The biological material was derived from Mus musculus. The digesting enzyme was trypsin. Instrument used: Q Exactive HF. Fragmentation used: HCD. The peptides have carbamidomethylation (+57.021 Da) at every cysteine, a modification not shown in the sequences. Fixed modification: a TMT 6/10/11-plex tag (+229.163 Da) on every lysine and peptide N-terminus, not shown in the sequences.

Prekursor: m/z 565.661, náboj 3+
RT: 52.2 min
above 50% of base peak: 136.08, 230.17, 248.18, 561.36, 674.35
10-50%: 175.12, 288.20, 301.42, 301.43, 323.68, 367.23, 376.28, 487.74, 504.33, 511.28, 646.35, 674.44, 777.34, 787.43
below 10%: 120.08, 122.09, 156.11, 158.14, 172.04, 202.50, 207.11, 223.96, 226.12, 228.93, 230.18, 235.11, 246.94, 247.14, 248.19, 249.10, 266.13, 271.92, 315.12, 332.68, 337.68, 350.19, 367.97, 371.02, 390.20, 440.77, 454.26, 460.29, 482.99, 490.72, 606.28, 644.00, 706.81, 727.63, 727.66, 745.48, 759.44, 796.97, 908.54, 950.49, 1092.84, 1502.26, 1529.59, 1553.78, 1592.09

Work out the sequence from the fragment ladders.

In neutral form, the 3+ precursor at m/z 565.661 has a mass of 1693.961 Da.

The y series goes from the C-terminus, and its starting value is water plus a proton (19.018):
y1 376.28: +357.26 = K(+229.16)
y2 504.33: +128.05 = Q
y3 561.36: +57.03 = G
y4 674.44: +113.08 = L/I
y5 745.48: +71.04 = A
y6 908.54: +163.06 = Y
The gap from the last y ion to the whole peptide (MH+) is 786.43, which corresponds to an unassigned stretch

The b-ion series, read from the N-terminus, with a start of 1.007 (one proton):
b1 367.23: +366.22 = H with the terminal +229.16
b2 454.26: +87.03 = S
b3 511.28: +57.02 = G
b4 674.35: +163.07 = Y
b5 787.43: +113.08 = L/I
b6 950.49: +163.06 = Y

The peptide comes out as HSGYLYALGQK, calculated mass 1693.956 Da. Note that the steps do not separate L from I.

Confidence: near certain
Peak labels: 136.08 [Imm-Y]; 674.35 [b4]; 561.36 [y3]; 230.17 [tag ion]; 376.28 [y1]; 787.43 [b5]; 646.35 [a4]; 511.28 [b3]; 674.44 [y4]; 367.23 [b1]; 504.33 [y2]; 454.26 [b2]; 759.44 [a5]; 745.48 [y5]; 207.11 [internal YA-CO]; 337.68 [b4++]; 235.11 [internal YA]; 950.49 [b6]; 908.54 [y6]; 247.14 [b3-H2O++]